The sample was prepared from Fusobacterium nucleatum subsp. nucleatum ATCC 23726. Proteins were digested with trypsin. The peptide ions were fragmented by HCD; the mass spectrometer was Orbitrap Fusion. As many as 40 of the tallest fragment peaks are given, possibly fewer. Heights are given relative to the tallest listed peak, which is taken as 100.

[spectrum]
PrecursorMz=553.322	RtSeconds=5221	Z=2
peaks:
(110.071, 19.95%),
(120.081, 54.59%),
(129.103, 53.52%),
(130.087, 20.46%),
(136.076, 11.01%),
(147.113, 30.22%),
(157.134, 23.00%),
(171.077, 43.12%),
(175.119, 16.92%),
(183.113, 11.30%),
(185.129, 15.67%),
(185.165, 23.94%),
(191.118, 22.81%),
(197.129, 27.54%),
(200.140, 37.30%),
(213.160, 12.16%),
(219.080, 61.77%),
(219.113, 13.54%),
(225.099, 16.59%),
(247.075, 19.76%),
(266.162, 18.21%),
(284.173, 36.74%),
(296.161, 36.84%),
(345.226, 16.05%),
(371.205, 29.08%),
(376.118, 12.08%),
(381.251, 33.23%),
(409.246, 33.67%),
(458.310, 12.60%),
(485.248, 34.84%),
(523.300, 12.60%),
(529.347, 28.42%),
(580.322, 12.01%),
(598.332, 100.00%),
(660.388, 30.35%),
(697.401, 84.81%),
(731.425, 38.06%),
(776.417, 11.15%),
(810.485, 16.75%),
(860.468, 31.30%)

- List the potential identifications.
  1. [-17.0265]-QIALVLNSHK (0.99)

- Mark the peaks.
    110.071 immonium H
  129.103 y1-H2O
  130.087 y1-NH3
  147.113 y1
  157.134 int(IA-CO)
  185.129 int(IA)
  185.165 int(LV-CO)
  197.129 a2
  213.160 int(LV)
  225.099 int(SH)
  266.162 y2-H2O
  284.173 y2
  296.161 b3
  371.205 y3
  381.251 a4
  409.246 b4
  485.248 y4
  580.322 y5-H2O
  598.332 y5
  697.401 y6
  810.485 y7
Apparently also in the isolation window: DMEAMAIGLR (2+, m/z 553.77): y1 175.119, b2 247.075, y3 345.226, b3 376.118, y4 458.310, y5 529.347, y6 660.388, y7 731.425, y8 860.468